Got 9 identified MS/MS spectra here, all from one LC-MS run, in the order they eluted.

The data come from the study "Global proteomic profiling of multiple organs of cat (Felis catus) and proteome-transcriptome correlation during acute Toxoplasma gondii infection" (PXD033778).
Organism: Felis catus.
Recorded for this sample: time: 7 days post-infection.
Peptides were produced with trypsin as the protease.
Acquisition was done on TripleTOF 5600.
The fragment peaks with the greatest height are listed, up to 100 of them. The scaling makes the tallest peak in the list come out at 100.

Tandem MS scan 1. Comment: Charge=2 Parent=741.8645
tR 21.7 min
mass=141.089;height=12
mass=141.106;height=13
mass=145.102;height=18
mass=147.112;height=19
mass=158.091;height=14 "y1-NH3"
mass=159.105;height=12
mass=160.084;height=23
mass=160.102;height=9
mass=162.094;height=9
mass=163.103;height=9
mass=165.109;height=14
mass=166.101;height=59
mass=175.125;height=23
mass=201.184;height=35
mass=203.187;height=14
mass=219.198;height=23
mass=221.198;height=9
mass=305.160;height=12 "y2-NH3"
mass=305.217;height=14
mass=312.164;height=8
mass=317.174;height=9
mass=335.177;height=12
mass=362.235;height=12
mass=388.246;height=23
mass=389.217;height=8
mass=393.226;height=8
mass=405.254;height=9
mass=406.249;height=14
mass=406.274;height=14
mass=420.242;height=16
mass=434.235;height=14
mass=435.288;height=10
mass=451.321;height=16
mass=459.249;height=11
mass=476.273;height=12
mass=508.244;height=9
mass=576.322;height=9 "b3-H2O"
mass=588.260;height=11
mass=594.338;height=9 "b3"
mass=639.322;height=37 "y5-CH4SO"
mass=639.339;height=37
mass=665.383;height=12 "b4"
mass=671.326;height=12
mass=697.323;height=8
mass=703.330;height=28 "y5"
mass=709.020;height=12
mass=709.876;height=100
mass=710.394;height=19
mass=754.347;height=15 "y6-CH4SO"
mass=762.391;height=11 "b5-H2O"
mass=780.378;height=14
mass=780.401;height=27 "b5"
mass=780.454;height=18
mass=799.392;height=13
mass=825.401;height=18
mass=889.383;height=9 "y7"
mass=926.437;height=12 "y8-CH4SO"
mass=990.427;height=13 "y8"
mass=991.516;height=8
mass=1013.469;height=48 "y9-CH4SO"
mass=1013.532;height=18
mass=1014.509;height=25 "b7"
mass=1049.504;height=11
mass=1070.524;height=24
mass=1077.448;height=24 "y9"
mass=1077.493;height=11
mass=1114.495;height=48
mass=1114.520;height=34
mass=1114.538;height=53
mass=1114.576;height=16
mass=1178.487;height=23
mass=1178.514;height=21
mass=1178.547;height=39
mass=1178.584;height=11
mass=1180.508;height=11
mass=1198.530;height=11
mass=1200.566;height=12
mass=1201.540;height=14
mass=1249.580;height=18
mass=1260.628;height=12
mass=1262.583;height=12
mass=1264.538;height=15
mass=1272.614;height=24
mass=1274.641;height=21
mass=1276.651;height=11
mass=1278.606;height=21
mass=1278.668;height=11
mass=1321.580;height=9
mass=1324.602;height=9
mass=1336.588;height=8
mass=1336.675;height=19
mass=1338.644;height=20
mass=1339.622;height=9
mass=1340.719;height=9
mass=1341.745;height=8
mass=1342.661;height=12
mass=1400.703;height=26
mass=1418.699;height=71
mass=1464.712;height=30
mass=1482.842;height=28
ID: [iTRAQ8plex]-TSTADYAM[Oxidation]FR
How sure: high
Protein: Fibrinogen C-terminal domain-containing protein (FGG, A0ABI7YZQ5)
Measured neutral mass: 1481.714 Da

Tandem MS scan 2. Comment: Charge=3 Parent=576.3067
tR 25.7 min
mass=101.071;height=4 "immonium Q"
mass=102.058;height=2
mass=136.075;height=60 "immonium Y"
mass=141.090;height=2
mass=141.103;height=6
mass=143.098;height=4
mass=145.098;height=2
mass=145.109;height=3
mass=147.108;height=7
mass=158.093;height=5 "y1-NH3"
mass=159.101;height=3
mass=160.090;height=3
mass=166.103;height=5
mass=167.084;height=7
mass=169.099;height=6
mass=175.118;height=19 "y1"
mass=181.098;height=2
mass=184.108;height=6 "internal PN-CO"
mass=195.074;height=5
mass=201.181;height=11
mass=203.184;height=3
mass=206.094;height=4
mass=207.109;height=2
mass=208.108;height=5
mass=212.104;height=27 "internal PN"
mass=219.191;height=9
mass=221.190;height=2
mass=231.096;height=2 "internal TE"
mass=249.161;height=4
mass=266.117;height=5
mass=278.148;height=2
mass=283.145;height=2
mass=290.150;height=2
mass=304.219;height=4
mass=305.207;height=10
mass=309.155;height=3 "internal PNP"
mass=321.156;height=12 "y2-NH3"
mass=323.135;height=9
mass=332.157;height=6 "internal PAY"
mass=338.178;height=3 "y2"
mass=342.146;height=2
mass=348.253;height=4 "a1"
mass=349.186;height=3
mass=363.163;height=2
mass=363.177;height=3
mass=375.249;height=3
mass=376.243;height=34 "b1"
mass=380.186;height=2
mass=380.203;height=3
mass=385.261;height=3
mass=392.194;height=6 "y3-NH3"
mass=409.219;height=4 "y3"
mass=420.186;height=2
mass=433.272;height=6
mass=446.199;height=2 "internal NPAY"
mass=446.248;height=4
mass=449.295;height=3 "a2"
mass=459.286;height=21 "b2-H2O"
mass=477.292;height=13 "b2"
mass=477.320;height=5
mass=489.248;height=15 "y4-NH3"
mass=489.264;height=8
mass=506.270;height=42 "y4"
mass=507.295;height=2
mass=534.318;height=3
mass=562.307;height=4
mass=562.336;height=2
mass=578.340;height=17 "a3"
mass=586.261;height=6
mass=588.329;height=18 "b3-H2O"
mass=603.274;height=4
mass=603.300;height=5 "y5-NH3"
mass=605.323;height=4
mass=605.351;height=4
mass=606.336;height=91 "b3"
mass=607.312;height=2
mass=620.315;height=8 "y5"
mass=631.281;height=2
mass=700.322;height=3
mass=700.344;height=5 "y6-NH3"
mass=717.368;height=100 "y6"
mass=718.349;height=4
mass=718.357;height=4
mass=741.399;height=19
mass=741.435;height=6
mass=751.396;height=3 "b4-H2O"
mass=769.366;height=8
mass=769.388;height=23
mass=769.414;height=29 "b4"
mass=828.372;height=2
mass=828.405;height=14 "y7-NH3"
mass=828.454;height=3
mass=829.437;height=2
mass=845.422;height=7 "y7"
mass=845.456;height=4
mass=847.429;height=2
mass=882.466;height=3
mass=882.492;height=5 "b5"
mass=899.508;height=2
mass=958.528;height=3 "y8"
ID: [iTRAQ8plex]-ATEYLQPNPAYR
How sure: very high
Protein: SH3 domain containing GRB2 like 3, endophilin A3 (SH3GL3, A0ABI7XXC1)
Measured neutral mass: 1725.898 Da

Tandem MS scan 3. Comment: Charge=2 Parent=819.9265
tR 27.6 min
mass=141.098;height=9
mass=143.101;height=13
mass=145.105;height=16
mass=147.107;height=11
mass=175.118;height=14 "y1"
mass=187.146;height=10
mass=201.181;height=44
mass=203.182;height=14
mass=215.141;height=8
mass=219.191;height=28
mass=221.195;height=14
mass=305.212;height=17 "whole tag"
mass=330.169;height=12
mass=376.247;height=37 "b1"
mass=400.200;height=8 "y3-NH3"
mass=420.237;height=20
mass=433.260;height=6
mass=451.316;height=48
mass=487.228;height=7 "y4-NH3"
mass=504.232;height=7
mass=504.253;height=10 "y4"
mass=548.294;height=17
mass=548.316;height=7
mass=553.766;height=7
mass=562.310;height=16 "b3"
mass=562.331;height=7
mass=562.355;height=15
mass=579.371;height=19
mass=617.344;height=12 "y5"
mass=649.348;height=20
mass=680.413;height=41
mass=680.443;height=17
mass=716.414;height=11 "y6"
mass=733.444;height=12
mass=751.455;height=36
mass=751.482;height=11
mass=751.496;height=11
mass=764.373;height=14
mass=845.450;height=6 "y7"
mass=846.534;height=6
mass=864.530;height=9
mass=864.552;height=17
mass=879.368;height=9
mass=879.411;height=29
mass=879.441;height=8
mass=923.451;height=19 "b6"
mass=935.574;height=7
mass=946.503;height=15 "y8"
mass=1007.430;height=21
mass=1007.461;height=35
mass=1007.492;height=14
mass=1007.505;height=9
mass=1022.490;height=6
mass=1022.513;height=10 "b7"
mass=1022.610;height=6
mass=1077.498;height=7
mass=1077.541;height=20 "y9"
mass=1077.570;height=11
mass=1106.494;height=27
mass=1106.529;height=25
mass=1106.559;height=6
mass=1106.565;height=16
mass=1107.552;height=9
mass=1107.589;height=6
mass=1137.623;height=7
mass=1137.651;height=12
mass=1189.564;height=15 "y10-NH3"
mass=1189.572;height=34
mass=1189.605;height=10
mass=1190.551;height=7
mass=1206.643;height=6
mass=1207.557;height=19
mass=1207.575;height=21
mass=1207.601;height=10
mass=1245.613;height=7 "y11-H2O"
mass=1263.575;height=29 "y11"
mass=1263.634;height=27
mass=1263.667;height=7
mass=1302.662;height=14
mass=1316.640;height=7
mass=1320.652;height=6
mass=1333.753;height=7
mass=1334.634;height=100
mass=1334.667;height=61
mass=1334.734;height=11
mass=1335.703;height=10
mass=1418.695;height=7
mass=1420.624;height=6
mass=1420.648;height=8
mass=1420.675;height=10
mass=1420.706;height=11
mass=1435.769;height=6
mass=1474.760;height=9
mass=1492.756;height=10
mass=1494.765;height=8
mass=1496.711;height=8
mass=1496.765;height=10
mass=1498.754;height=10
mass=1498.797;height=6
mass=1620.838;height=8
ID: [iTRAQ8plex]-AGEMTEVLSNQR
How sure: very high
Protein: SEC14 like lipid binding 2 (SEC14L2, A0ABI7YFI6)
Measured neutral mass: 1637.838 Da

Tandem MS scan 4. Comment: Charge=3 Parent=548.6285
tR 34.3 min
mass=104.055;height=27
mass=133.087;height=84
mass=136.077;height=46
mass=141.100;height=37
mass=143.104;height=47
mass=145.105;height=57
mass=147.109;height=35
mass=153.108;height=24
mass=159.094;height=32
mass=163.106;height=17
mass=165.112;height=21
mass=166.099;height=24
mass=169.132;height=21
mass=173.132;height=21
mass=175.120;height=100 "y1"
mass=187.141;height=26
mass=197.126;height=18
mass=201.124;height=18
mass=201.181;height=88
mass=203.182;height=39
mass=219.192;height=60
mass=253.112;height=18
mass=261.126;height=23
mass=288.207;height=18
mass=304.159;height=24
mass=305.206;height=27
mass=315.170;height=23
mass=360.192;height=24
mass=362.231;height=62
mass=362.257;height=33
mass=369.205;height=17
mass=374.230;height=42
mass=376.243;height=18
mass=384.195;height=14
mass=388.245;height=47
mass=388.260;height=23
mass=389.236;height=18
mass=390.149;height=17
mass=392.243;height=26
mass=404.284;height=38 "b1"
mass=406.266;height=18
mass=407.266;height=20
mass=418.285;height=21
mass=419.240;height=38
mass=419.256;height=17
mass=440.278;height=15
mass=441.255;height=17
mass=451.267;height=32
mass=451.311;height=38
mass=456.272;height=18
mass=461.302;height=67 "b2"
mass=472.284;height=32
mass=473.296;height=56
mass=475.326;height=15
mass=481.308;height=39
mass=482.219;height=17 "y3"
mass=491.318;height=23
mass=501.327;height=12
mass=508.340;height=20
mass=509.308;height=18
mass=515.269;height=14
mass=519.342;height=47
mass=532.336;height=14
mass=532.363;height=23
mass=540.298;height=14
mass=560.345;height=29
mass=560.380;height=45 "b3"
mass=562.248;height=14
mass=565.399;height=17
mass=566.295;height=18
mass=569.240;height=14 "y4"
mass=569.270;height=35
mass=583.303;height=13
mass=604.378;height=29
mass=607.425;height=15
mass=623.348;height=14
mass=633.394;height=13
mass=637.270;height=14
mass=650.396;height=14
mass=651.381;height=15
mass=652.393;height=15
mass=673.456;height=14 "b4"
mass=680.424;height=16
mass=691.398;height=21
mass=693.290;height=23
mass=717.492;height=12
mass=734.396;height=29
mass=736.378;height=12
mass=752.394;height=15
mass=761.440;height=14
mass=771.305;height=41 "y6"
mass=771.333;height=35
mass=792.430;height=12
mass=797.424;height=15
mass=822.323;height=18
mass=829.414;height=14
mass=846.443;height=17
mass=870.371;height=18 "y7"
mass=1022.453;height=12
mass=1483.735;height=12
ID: [iTRAQ8plex]-VGVLTVSDSC[Carbamidomethyl]FR
How sure: high
Protein: MoaB/Mog domain-containing protein (GPHN, A0ABI8A6I7)
Measured neutral mass: 1642.864 Da

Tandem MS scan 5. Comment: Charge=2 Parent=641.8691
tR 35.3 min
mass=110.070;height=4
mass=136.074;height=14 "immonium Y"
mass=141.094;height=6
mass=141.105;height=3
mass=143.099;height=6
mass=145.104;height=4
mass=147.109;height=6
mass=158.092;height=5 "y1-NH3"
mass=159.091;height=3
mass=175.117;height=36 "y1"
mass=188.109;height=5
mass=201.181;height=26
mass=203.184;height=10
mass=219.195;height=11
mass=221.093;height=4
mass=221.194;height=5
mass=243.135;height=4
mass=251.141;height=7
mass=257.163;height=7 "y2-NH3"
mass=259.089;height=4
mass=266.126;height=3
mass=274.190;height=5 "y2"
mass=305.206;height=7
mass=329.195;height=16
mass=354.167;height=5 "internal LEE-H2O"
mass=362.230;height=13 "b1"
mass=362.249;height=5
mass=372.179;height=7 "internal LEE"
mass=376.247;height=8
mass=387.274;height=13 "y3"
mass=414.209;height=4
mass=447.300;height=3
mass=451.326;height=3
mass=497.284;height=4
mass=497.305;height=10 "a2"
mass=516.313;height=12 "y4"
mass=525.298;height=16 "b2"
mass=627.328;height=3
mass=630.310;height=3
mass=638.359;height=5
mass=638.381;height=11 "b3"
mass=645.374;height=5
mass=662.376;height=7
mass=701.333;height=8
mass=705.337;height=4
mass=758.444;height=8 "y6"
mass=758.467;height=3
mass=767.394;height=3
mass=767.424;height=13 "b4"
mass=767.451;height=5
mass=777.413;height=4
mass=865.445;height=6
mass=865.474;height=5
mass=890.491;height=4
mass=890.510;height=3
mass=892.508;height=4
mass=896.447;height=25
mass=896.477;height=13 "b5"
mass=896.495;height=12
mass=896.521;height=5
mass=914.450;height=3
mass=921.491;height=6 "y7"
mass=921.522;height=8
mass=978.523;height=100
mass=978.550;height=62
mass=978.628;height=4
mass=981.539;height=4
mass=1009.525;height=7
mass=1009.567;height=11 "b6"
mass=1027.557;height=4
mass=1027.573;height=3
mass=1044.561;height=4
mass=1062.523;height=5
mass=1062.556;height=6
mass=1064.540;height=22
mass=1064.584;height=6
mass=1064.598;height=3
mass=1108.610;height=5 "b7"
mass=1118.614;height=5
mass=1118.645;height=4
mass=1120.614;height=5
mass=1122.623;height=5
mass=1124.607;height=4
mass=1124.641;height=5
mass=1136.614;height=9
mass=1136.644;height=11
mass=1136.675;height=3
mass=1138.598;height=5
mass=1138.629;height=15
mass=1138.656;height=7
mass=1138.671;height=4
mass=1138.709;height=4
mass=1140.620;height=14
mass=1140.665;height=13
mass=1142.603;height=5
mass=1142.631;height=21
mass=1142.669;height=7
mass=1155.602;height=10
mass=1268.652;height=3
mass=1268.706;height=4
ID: [iTRAQ8plex]-GYLEELVR
How sure: very high
Protein: RUN domain-containing protein 3A (RUNDC3A, A0ABI7Y7Z0)
Measured neutral mass: 1281.724 Da

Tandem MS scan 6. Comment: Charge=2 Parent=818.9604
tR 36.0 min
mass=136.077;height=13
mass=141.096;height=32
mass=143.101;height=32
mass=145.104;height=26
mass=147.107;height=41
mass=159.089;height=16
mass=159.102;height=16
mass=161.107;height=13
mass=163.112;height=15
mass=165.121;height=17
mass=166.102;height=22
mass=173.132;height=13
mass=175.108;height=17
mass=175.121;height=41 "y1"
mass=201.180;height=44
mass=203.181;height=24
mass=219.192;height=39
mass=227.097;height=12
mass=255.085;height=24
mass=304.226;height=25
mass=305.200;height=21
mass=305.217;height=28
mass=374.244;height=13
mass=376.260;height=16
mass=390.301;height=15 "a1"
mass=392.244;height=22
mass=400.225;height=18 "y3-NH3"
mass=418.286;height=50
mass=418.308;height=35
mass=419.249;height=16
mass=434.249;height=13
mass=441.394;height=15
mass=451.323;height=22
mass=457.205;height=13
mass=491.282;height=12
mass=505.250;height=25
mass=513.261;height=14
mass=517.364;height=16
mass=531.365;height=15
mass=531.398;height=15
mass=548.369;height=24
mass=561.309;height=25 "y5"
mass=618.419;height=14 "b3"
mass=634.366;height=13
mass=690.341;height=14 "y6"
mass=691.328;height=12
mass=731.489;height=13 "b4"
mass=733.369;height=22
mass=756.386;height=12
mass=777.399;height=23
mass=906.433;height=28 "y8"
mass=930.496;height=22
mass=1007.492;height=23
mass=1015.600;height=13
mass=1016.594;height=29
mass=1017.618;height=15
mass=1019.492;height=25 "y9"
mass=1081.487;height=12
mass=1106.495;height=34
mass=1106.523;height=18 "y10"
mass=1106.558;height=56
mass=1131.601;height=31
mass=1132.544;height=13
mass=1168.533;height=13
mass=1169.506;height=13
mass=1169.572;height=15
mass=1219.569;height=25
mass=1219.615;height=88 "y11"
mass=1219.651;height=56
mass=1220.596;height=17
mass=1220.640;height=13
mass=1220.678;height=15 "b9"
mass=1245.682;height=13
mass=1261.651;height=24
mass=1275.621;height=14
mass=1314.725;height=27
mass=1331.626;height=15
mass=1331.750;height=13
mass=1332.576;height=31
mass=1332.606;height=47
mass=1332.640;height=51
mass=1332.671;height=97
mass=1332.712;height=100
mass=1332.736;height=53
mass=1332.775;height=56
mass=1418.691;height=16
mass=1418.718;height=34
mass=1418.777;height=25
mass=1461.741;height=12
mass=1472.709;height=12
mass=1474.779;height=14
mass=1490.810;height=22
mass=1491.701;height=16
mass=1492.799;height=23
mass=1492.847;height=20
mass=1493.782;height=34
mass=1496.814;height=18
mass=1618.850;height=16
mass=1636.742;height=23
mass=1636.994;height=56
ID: [iTRAQ8plex]-ILSLSEEGSLER
How sure: high
Protein: Rap guanine nucleotide exchange factor 2 (RAPGEF2, A0ABI7X5I5)
Measured neutral mass: 1635.906 Da

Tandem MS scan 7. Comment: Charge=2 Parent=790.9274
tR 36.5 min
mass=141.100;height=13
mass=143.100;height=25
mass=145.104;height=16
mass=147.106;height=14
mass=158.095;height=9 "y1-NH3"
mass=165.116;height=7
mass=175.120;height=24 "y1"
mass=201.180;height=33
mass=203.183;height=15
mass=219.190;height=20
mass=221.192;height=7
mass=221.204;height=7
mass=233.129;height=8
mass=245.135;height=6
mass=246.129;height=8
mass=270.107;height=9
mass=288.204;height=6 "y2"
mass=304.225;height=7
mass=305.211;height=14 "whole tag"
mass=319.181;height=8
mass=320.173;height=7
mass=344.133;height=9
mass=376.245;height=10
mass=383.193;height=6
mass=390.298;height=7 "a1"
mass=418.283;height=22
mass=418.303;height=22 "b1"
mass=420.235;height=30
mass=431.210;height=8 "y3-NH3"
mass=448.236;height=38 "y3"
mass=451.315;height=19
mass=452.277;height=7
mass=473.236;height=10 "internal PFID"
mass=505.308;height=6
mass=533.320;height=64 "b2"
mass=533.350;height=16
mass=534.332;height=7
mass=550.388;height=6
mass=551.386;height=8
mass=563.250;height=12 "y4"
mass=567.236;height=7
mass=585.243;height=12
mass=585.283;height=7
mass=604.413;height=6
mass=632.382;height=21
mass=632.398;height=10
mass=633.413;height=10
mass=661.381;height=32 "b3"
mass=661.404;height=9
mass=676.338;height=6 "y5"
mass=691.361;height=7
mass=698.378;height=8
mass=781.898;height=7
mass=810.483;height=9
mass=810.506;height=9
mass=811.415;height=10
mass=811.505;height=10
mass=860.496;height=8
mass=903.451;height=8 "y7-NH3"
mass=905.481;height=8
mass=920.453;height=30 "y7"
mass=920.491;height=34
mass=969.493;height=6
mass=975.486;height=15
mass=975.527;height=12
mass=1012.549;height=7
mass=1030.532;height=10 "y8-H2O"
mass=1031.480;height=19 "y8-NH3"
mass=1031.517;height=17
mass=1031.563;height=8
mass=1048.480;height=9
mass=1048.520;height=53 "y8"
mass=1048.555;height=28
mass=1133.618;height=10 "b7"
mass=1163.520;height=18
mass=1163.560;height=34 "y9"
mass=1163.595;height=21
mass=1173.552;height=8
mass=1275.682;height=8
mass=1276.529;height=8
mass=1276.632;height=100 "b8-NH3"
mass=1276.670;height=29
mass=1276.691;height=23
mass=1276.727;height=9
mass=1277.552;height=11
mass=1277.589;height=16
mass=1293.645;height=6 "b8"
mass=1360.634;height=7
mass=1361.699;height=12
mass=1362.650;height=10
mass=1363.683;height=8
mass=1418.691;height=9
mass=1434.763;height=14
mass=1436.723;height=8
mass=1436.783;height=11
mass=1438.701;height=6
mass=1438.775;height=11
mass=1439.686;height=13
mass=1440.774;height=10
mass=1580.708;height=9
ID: [iTRAQ8plex]-LDQPFIDC[Carbamidomethyl]IR
How sure: very high
Protein: Prolyl endopeptidase (PREPL, A0ABI7XZ25)
Measured neutral mass: 1579.840 Da

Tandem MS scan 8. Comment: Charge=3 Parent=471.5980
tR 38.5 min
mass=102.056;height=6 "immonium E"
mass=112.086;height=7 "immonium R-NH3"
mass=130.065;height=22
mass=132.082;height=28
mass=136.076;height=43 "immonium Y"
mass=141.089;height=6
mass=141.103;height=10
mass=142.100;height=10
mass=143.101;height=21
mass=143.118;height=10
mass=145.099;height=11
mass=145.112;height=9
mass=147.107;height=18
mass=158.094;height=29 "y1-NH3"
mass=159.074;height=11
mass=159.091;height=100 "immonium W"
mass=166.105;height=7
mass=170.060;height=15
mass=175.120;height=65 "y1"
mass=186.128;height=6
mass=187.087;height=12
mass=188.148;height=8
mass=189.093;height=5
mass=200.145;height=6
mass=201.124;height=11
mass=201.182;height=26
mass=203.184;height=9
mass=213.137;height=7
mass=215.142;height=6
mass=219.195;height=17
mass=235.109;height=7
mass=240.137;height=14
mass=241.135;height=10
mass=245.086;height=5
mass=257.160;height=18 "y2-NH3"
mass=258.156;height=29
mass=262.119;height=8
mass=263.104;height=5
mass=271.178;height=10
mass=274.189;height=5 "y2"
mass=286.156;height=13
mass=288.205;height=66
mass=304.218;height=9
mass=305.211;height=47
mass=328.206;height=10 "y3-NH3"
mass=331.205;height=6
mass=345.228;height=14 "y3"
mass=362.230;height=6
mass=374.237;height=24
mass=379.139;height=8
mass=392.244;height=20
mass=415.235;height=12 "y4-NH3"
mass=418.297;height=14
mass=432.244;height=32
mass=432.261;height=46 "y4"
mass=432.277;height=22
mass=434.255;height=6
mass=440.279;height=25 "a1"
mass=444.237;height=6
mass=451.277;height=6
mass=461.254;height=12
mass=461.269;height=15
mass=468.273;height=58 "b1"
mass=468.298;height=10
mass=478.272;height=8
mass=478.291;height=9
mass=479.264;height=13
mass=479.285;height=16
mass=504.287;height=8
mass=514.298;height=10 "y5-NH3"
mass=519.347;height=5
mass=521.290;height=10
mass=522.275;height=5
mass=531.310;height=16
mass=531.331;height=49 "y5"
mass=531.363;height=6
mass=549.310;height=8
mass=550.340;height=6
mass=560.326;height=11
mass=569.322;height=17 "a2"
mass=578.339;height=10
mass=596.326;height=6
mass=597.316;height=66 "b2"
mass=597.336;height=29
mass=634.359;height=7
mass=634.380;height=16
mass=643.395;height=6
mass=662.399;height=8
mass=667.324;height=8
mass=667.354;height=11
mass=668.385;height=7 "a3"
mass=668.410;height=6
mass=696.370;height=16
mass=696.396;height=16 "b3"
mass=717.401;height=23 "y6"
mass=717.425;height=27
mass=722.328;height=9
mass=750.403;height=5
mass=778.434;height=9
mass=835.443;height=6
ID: [iTRAQ8plex]-YEVWVSAVR
How sure: very high
Protein: Tenascin R (TNR, A0ABI7WG18)
Measured neutral mass: 1411.772 Da

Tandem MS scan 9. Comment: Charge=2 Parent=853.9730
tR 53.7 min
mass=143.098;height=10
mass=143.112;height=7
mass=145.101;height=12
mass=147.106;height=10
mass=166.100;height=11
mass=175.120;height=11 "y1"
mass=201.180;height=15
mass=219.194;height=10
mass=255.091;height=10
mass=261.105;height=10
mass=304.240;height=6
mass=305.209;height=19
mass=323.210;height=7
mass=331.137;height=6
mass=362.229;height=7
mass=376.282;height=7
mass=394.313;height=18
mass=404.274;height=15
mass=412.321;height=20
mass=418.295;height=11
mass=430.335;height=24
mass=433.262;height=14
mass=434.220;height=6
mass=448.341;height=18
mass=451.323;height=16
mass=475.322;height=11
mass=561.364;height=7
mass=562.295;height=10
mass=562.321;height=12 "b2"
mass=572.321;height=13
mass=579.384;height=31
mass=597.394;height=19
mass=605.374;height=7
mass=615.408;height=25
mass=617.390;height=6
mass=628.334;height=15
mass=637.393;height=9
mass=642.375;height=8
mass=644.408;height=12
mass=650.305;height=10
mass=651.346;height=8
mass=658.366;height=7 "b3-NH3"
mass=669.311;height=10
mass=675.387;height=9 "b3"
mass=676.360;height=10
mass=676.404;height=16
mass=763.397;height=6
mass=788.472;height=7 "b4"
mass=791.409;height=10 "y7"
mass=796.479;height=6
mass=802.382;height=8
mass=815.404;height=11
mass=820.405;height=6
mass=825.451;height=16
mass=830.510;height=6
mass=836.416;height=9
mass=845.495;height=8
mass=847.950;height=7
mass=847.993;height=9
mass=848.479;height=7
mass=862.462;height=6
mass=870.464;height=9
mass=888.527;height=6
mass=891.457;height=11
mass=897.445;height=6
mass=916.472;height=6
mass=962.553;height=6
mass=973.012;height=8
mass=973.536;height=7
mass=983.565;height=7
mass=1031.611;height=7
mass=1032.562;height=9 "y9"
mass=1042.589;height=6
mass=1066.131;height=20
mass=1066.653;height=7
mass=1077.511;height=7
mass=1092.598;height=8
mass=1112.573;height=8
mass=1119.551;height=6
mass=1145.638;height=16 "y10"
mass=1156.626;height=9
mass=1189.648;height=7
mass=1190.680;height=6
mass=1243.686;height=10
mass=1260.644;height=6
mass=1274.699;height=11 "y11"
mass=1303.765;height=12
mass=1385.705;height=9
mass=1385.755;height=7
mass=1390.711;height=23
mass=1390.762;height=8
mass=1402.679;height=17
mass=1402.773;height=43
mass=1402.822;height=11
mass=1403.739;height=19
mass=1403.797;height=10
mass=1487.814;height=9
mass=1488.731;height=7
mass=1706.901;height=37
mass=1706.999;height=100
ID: [iTRAQ8plex]-QEIIQDLASMVR
How sure: high
Protein: Protein argonaute-3 (AGO3, A0ABI7ZR29)
Measured neutral mass: 1705.931 Da